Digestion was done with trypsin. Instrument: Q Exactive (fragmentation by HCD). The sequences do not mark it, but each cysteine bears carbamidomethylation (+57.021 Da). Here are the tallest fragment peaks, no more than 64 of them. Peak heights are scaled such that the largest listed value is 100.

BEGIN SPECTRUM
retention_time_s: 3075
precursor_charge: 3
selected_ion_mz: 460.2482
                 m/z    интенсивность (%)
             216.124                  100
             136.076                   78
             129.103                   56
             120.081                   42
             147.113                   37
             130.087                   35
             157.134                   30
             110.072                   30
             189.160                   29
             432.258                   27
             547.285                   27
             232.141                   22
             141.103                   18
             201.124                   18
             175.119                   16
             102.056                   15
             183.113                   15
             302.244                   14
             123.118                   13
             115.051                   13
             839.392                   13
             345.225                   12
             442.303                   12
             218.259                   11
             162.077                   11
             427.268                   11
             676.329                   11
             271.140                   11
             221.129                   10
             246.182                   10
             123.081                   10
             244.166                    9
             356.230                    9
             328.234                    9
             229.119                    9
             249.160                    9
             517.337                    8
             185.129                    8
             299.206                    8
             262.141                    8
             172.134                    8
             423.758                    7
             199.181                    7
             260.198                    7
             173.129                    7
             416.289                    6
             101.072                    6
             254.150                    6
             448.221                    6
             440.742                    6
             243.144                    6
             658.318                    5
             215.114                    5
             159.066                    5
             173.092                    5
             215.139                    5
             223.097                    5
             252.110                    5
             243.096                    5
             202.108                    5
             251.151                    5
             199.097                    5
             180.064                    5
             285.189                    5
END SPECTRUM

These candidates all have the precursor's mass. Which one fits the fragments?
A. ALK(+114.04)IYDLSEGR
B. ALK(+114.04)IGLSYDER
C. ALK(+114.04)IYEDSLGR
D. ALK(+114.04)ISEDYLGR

C = ALK(+114.04)IYEDSLGR. Matched b and y ions by option: 7 for A, 4 for B, 9 for C and 6 for D.

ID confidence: almost certain
Peak identities: 175.119 y(1), 232.141 y(2), 345.225 y(3), 432.258 y(4), 547.285 y(5), 676.329 y(6), 839.392 y(7), 185.129 b(2), 427.268 b(3), 215.114 y(2)-NH3, 658.318 y(6)-H2O, 157.134 a(2), 102.056 imm E, 136.076 imm Y